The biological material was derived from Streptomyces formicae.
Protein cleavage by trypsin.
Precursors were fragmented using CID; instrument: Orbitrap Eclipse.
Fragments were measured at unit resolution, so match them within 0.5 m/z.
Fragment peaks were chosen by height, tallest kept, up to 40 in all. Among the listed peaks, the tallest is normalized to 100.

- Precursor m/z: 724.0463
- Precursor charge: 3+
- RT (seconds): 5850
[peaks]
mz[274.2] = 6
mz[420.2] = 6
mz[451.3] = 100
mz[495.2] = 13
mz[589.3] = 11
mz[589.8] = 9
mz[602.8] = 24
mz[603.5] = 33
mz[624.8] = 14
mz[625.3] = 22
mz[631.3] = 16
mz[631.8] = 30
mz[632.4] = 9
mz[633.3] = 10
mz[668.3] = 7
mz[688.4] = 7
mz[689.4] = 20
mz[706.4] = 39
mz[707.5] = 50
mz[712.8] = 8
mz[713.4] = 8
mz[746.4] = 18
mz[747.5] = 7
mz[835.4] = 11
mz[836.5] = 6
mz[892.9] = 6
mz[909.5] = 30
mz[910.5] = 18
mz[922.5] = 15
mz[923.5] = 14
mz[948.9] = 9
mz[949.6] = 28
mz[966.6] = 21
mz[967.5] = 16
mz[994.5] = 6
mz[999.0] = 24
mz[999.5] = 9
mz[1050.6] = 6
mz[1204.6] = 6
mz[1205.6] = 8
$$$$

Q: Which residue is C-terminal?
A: Residue: arginine (R).

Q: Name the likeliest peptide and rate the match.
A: (tmtpro)-DGVGLYGPGGASFDWLVR 99%

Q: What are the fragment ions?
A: 909.5 -> b6+, 631.8 -> y12++, 999.0 -> b17++, 602.8 -> y11++, 625.3 -> b11++, 966.6 -> b7+, 746.4 -> b5+, 910.5 -> b6+ M+1, 922.5 -> y7+, 835.4 -> y6+, 589.3 -> b10++, 633.3 -> b4+, 948.9 -> b16++, 712.8 -> y13++, 747.5 -> b5+ M+1, 688.4 -> y5+, 668.3 -> b12++, 1204.6 -> y11+, 892.9 -> b15++, 836.5 -> y6+ M+1, 274.2 -> y2+, 420.2 -> b1+, 1050.6 -> y9+

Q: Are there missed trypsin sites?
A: Zero missed sites.

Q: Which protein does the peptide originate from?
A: Gluconolactonase (KY5_6809, A0A291QJX4), residues 74 to 91.